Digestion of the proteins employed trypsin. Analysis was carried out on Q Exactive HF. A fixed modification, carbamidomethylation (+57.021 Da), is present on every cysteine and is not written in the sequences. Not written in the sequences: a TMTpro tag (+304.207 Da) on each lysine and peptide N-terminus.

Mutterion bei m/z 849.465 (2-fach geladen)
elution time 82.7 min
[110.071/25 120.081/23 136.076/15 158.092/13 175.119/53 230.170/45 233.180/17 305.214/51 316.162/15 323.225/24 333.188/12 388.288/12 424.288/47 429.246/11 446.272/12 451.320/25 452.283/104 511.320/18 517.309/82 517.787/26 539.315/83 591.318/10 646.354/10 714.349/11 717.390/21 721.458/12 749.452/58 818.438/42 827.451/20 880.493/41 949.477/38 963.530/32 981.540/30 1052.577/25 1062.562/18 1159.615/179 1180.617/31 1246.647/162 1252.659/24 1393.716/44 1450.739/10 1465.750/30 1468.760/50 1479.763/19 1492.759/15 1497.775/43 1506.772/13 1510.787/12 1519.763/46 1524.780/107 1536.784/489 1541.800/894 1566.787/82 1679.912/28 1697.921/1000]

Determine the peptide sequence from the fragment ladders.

Precursor: m/z 849.465; charge: 2+; neutral mass: 1696.915 Da.

y series, reading in from the C-terminus, initial value water plus a proton (19.018):
y1 175.119: +156.101 = R
y3 333.188: +158.069 = a gap that could be A + S, or G + T
y4 446.272: +113.084 = L/I
y5 517.309: +71.037 = A
y6 646.354: +129.045 = E
y7 717.390: +71.036 = A
y8 818.438: +101.048 = T
y9 949.477: +131.039 = M
y10 1062.562: +113.085 = L/I
y11 1159.615: +97.053 = P
y12 1246.647: +87.032 = S
Between the last y ion and the whole peptide (MH+): 451.28 = F with the terminal +304.21

From a start of one proton (1.007), the b ions read from the N-terminal end:
b1 452.283: +451.276 = F with the terminal +304.21
b2 539.315: +87.032 = S
b4 749.452: +210.137 = a gap that could be L/I + P
b5 880.493: +131.041 = M
b6 981.540: +101.047 = T
b7 1052.577: +71.037 = A
b9 1252.659: +200.082 = a gap that could be A + E

So far the sequence reads FSPLMTAEAL[158.069 Da]R, with masses in place of the unread parts. Each L may be isoleucine.

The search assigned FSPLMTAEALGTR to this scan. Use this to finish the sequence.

GT accounts for the 158.069 gap (calc. 158.069).
Total: 1696.914 Da calculated, 1696.915 Da from the precursor.

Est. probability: 99%
Explained peaks: 120.081 imm. F | 158.092 y1-NH3+ | 175.119 y1+ | 305.214 whole tag | 316.162 y3-NH3+ | 333.188 y3+ | 424.288 a1+ | 429.246 y4-NH3+ | 446.272 y4+ | 452.283 b1+ | 511.320 a2+ | 517.309 y5+ | 539.315 b2+ | 646.354 y6+ | 717.390 y7+ | 721.458 a4+ | 749.452 b4+ | 818.438 y8+ | 880.493 b5+ | 949.477 y9+ | 963.530 b6-H2O+ | 981.540 b6+ | 1052.577 b7+ | 1062.562 y10+ | 1159.615 y11+ | 1246.647 y12+ | 1252.659 b9+ | 1697.921 p+